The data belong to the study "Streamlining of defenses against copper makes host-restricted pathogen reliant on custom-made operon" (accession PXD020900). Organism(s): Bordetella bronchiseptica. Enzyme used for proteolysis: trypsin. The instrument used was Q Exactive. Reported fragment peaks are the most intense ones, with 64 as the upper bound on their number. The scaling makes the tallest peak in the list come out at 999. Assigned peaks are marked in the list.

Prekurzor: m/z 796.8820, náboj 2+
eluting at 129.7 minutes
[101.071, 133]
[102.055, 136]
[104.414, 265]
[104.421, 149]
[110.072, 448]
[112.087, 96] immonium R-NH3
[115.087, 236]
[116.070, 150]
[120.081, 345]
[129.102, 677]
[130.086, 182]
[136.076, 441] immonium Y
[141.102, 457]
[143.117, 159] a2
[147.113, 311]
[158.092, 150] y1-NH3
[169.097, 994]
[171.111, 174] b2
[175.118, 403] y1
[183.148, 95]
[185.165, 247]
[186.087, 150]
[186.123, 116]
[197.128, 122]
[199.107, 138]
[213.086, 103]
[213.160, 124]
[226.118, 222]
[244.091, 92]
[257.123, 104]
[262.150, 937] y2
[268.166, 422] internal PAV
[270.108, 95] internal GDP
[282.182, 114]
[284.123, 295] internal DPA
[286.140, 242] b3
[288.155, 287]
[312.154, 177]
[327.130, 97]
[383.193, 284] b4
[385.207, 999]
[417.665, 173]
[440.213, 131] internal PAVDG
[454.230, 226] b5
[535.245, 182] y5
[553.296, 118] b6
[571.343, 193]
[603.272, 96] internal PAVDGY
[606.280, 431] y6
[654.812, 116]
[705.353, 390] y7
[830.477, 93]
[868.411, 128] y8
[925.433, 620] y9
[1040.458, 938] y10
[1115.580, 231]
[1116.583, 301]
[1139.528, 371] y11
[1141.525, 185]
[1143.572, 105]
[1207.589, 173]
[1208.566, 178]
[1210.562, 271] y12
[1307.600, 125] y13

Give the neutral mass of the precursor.
The m/z less the proton mass (1.00728), all multiplied by 2, is 1591.749 Da.

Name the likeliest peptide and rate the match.
* LGDPAVDGYVAASDSR | firm, 99%

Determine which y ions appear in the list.
y1, y2, y5, y6, y7, y8, y9, y10, y11, y12 and y13.

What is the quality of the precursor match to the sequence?
From the calculated m/z, 796.8812, an error of +1.0 ppm follows.

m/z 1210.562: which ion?
The peak at m/z 1210.562 is assigned to y12, which represents the last 12 residues (AVDGYVAASDSR), charge 1+.